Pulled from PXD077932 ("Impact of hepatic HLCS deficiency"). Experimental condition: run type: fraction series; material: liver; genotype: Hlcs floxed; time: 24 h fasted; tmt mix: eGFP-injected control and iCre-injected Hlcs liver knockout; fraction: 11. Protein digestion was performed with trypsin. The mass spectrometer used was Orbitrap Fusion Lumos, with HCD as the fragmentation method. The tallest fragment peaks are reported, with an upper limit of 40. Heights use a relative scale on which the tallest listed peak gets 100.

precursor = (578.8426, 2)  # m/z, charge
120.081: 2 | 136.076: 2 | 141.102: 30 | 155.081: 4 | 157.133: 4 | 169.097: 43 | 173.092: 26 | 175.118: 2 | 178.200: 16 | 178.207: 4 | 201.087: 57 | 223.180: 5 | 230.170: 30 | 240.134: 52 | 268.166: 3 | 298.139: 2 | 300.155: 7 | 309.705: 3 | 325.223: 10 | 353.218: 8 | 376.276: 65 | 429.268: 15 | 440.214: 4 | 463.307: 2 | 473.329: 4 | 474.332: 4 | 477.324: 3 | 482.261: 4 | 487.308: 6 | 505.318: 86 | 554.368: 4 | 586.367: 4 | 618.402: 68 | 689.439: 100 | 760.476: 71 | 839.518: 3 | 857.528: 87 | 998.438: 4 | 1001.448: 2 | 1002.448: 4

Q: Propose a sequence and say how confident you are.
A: AEVPAALEK(tmt)
Confidence in the match: confident

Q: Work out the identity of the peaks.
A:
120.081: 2 [unknown] | 136.076: 2 [unknown] | 141.102: 30 [int. PA-CO] | 155.081: 4 [unknown] | 157.133: 4 [unknown] | 169.097: 43 [int. PA] | 173.092: 26 [a2+] | 175.118: 2 [unknown] | 178.200: 16 [unknown] | 178.207: 4 [unknown] | 201.087: 57 [b2+] | 223.180: 5 [unknown] | 230.170: 30 [cleaved tag] | 240.134: 52 [int. PAA] | 268.166: 3 [int. VPA] | 298.139: 2 [unknown] | 300.155: 7 [b3+] | 309.705: 3 [unknown] | 325.223: 10 [unknown] | 353.218: 8 [int. PAAL] | 376.276: 65 [y1+] | 429.268: 15 [y6++] | 440.214: 4 [unknown] | 463.307: 2 [unknown] | 473.329: 4 [unknown] | 474.332: 4 [unknown] | 477.324: 3 [unknown] | 482.261: 4 [int. PAALE] | 487.308: 6 [y2-H2O+] | 505.318: 86 [y2+] | 554.368: 4 [unknown] | 586.367: 4 [unknown] | 618.402: 68 [y3+] | 689.439: 100 [y4+] | 760.476: 71 [y5+] | 839.518: 3 [y6-H2O+] | 857.528: 87 [y6+] | 998.438: 4 [unknown] | 1001.448: 2 [unknown] | 1002.448: 4 [unknown]

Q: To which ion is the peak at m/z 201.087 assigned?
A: The ion observed at m/z 201.087 is b2+. It represents the first 2 residues (AE), charge 1+.

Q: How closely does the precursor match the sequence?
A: The m/z calculates to 578.8424, so the error is +0.4 ppm.